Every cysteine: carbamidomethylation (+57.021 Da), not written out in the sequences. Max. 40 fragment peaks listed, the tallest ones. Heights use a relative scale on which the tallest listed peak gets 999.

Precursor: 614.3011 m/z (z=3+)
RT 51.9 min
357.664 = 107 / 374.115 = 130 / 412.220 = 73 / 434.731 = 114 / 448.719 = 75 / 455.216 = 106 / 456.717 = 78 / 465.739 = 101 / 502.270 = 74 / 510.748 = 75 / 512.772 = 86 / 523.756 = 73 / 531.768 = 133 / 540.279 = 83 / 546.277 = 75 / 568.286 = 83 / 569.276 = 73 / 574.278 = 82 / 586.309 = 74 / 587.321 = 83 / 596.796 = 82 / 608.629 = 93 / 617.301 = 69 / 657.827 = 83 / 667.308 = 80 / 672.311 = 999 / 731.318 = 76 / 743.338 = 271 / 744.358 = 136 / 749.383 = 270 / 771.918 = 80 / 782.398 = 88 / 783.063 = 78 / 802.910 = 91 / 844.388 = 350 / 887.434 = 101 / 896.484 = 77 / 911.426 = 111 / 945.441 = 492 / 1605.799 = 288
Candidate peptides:
* TEKLNYFTTAGYNYR [90%]
Formula: C84H121N21O26; Error: +1.3 ppm; Bond coverage: 6 of 14; Source protein: Outer membrane receptor for ferrienterochelin and colicins (SAMN05444388_102341, A0A1M5J1B1); Location: 263-277; Organism: Flavobacterium johnsoniae
Peaks accounted for: {"y5": 672.311, "y6": 743.338, "y7": 844.388, "y8": 945.441, "b5": 586.309, "b6": 749.383, "parent-17^3": 608.629}

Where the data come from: Sample organism: Flavobacterium johnsoniae. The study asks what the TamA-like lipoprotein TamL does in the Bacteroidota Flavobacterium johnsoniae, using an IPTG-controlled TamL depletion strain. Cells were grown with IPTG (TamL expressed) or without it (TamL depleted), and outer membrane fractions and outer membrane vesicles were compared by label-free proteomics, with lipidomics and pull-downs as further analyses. Conditions of this sample: medium: CYE medium. Peptides were produced with trypsin as the protease. MS used: timsTOF Pro.